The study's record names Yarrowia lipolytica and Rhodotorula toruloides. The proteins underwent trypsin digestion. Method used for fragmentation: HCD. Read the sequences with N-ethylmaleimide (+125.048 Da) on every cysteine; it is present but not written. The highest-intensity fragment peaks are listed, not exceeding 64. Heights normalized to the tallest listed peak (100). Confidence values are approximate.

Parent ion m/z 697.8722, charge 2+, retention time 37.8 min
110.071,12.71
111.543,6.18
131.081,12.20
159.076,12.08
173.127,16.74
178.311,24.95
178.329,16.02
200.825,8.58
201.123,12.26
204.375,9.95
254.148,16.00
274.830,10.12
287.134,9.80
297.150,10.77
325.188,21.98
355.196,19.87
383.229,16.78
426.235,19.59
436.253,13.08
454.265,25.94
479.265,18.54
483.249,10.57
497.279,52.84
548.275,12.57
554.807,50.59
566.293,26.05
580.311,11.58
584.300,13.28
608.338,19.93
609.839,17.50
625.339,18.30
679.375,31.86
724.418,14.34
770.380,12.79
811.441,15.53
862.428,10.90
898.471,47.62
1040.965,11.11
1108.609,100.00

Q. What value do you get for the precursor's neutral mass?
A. First m/z − 1.00728, then × 2: 1393.730 Da.

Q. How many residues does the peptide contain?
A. Length: 13 residues.

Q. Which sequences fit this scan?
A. SAQPLSSVQPPQR
Probability correct: 99%
Next best: nothing close

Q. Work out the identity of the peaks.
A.
mz,ion
131.081,a2
159.076,b2
173.127,internal-LS-CO
201.123,internal-LS
287.134,b3
325.188,internal-VQP
426.235,internal-QPLS
479.265,b5-H2O
497.279,b5
554.807,y10++
566.293,b6-H2O
584.300,b6
609.839,y11-H2O++
625.339,y5
724.418,y6
811.441,y7
898.471,b9
1108.609,y10